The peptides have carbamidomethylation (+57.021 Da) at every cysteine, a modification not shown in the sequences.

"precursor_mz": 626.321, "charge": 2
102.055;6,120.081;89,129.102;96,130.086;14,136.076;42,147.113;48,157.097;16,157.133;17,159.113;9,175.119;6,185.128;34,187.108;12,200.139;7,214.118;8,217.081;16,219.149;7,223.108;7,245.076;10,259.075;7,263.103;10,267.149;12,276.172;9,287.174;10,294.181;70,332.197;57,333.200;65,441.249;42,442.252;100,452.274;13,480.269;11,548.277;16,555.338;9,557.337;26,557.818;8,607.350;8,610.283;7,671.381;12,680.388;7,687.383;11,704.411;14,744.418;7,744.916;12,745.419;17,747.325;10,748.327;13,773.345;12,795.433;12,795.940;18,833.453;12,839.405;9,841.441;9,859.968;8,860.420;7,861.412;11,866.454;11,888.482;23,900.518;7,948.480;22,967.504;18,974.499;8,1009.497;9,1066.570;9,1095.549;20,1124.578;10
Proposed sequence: GVFDEFPNAKK, 0.99
Modified residues: none | Elemental formula: C58H86N14O17 | Matched intensity: 32% | Bond coverage: 6 of 10 | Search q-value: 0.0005 | Order not fixed by the main ion series: G1-V2, P7-K10
Interpreted peaks:
m/z 147.113: y1
m/z 557.337: y5
m/z 704.411: y6
m/z 833.453: y7
m/z 948.480: y8
m/z 1095.549: y9
m/z 548.277: y9^2+
m/z 157.097: b2
m/z 130.086: y1-NH3
m/z 687.383: y6-NH3
m/z 129.102: a2
m/z 276.172: a3
m/z 102.055: immonium E
m/z 120.081: immonium F

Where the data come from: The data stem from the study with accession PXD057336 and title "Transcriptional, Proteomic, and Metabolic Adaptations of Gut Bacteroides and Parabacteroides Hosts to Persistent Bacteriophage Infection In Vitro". Peptides were generated by digestion with trypsin. Spectra were recorded on Orbitrap Exploris 480 using HCD fragmentation.